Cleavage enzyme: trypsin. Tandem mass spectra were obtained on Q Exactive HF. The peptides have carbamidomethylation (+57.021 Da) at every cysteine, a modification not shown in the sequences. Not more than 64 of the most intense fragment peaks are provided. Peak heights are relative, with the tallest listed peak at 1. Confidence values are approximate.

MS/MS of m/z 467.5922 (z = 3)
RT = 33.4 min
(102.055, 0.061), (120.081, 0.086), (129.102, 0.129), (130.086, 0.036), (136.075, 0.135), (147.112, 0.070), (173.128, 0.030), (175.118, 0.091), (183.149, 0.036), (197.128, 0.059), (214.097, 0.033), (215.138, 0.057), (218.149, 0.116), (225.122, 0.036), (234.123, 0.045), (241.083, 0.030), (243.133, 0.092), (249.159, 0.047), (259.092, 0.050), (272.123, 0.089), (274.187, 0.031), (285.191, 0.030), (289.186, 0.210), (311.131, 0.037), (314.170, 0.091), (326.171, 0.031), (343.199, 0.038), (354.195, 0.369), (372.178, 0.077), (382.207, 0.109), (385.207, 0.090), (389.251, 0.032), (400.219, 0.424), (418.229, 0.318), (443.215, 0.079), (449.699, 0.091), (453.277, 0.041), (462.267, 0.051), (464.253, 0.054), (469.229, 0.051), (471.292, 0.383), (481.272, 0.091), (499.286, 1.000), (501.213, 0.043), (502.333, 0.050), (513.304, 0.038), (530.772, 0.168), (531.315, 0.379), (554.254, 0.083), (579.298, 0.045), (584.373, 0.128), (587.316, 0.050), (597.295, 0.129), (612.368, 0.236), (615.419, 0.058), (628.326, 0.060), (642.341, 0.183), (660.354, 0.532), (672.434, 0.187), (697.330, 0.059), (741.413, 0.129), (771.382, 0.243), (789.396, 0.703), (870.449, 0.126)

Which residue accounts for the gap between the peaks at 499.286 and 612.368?
For a gap of 113.082, the match is leucine or isoleucine (L/I), with residue mass 113.084.

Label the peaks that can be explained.
m/z 147.112: y1
m/z 218.149: y2
m/z 289.186: y3
m/z 418.229: y4
m/z 531.315: y5
m/z 660.354: y6
m/z 789.396: y7
m/z 285.191: b3
m/z 400.219: b4
m/z 499.286: b5
m/z 612.368: b6
m/z 741.413: b7
m/z 870.449: b8
m/z 129.102: y1-H2O
m/z 130.086: y1-NH3
m/z 513.304: y5-H2O
m/z 642.341: y6-H2O
m/z 771.382: y7-H2O
m/z 628.326: y12-NH3++
m/z 382.207: b4-H2O
m/z 481.272: b5-H2O
m/z 471.292: a5
m/z 584.373: a6
m/z 215.138: int(LE-CO)
m/z 225.122: int(LE-H2O)
m/z 241.083: int(EE-H2O)
m/z 243.133: int(LE)
m/z 259.092: int(EE)
m/z 272.123: int(VGD)
m/z 314.170: int(IEA)
m/z 372.178: int(LEE)
m/z 385.207: int(GDVL)
m/z 443.215: int(EIEA)
m/z 102.055: imm(E)

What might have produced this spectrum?
1) KVGDVLEEIEAAK (near certain, 99%)

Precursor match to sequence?
Error in ppm: -0.8 (calculated m/z 467.5926).

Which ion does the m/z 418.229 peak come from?
Identity of m/z 418.229: y4 - the last 4 residues (EAAK), charge 1+.

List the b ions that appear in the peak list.
b3, b4, b5, b6, b7 and b8.

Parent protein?
Uncharacterized protein (PPAR00522_LOCUS13487, A0A6U0WT60, Polytomella parva), residues 146 to 158.